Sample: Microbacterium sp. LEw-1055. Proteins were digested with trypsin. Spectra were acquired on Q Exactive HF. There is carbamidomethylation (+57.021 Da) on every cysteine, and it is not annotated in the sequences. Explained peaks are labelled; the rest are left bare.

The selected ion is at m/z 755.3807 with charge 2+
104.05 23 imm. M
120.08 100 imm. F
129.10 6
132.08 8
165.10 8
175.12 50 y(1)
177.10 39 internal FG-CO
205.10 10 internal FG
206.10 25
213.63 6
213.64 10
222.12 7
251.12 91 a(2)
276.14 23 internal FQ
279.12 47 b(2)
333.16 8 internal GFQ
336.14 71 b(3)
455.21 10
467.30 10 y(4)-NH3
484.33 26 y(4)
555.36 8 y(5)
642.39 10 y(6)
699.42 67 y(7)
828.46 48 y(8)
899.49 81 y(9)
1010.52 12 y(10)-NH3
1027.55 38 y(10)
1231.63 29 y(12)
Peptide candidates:
  MFGFQAEGSAPLVR [0.99]
Mods: none
Calculated mass: 1508.7446 Da
Precursor mass error: +1.5 ppm
Share of listed intensity explained: 91%
Stretches of unproven order: M1-F2, P11-V13